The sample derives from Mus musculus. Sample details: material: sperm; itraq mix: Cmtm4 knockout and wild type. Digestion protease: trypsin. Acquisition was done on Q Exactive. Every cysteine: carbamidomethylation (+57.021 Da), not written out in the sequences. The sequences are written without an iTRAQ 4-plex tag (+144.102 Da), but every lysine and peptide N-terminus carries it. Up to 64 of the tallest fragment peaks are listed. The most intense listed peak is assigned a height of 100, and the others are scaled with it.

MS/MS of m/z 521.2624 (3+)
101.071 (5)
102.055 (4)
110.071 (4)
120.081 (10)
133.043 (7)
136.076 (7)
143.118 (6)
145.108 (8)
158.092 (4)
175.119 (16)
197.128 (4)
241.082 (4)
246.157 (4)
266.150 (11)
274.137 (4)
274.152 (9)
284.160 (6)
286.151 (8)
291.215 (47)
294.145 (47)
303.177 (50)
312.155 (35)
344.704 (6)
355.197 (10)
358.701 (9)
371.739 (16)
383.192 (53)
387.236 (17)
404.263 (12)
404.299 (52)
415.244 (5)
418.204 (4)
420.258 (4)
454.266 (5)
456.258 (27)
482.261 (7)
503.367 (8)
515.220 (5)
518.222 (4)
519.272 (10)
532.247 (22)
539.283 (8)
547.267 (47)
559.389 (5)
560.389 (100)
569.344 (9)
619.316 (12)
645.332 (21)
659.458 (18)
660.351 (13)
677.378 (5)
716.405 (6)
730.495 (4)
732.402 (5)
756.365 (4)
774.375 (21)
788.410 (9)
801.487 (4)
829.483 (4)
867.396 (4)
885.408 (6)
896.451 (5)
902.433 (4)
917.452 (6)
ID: ELCLQELNDQR
How sure: 0.99
Mods: only the fixed ones | Calculated mass: 1560.7688 Da | Precursor error: -2.2 ppm | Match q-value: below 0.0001 | Organism: Mus musculus
Annotation: 101.071 immonium Q, 102.055 immonium E, 133.043 immonium C(cam), 145.108 whole tag, 158.092 y1-NH3, 175.119 y1, 246.157 a1, 274.152 b1, 286.151 y2-NH3, 303.177 y2, 387.236 b2, 418.204 y3, 515.220 y4-NH3, 519.272 a3, 532.247 y4, 547.267 b3, 645.332 y5, 660.351 b4, 756.365 y6-H2O, 774.375 y6, 788.410 b5, 885.408 y7-NH3, 902.433 y7, 917.452 b6